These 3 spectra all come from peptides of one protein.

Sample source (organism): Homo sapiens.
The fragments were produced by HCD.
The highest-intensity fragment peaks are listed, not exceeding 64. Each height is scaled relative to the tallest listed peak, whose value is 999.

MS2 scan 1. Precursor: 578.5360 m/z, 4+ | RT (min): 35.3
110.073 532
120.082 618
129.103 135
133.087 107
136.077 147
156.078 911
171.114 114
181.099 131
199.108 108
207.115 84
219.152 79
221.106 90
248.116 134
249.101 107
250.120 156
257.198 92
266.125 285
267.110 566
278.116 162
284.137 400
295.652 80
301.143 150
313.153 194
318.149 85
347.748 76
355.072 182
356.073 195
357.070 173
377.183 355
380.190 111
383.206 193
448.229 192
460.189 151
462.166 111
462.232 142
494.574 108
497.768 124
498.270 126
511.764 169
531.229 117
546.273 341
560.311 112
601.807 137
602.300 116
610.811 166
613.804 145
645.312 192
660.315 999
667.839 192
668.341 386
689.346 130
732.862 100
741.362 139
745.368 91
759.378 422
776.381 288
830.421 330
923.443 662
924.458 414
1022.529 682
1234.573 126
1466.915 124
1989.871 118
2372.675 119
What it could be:
1) KKDSETSFVPTNM[+15.9949]AVNYVQH (99%)
Peak annotations: imm. H (110.073), imm. F (120.082), b2++ (129.103), imm. Y (136.077), y1 (156.078), internal AV (171.114), internal PT-H2O (181.099), internal PT (199.108), internal NY-CO (250.120), b2 (257.198), y2-H2O (266.125), y2-NH3 (267.110), internal NY (278.116), y2 (284.137), internal PTN (313.153), internal M[+15.9949]AV (318.149), internal VNY (377.183), y6++ (380.190), y3 (383.206), internal PTNM[+15.9949] (460.189), b8++ (462.232), b13+++ (494.574), b9++ (511.764), internal PTNM[+15.9949]A (531.229), y4 (546.273), b11-H2O++ (601.807), b11-NH3++ (602.300), b11++ (610.811), y11++ (645.312), y5 (660.315), b12++ (667.839), b6 (689.346), b13++ (741.362), y6 (759.378), b7 (776.381), y7 (830.421), b8 (923.443), b9 (1022.529)

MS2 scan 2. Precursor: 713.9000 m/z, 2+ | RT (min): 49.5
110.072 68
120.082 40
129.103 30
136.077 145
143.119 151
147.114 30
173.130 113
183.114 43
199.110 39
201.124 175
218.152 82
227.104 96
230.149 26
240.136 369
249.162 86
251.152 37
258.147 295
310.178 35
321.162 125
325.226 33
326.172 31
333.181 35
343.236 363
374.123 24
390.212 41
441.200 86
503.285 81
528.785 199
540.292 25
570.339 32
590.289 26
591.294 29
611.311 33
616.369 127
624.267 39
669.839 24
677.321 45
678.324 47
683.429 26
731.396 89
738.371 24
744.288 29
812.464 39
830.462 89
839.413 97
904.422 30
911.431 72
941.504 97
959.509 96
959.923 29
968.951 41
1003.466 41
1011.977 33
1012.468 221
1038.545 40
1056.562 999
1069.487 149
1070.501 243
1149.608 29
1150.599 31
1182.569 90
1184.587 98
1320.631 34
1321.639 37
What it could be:
1) LSGIPEVDLGIDAK (99%)
Peak annotations: y1-H2O (129.103), y1 (147.114), a2 (173.130), b2-H2O (183.114), internal PE-CO (199.110), b2 (201.124), y2 (218.152), internal PE (227.104), a3 (230.149), b3-H2O (240.136), b3 (258.147), internal PEV (326.172), y3 (333.181), internal PEVD (441.200), y5 (503.285), y10++ (528.785), internal PEVDLG (611.311), y6 (616.369), y7 (731.396), y8 (830.462), y9-H2O (941.504), y9 (959.509), y10-H2O (1038.545), y10 (1056.562)

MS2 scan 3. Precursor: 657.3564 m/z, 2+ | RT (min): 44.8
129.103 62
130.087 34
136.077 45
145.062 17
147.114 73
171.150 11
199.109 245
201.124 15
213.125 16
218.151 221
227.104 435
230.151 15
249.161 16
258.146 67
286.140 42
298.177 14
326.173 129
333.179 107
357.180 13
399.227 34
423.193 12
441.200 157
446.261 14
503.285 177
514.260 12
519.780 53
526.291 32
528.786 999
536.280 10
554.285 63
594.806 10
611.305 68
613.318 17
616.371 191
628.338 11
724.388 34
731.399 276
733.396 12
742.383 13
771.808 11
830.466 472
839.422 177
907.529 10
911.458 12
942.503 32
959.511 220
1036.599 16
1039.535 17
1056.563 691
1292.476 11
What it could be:
1) SGIPEVDLGIDAK (99%)
Peak annotations: y1-H2O (129.103), y1-NH3 (130.087), b2 (145.062), y1 (147.114), internal PE-CO (199.109), y2-NH3 (201.124), y2 (218.151), internal PE (227.104), a3 (230.151), b3 (258.146), internal DLG (286.140), internal PEV (326.173), y3 (333.179), internal GIDA (357.180), internal DLGI (399.227), internal PEVD (441.200), y4 (446.261), y5 (503.285), y10-H2O++ (519.780), y10++ (528.786), internal PEVDL (554.285), internal PEVDLG (611.305), y6 (616.371), y7 (731.399), y8 (830.466), y9 (959.511), y10-NH3 (1039.535), y10 (1056.563)

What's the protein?
Splicing factor C9orf78 (C9orf78, Q9NZ63).

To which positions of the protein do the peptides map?
LSGIPEVDLGIDAK (170-183), SGIPEVDLGIDAK (171-183), KKDSETSFVPTNMAVNYVQH (205-224).

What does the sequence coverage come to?
Covered residues: 34/289 (12%).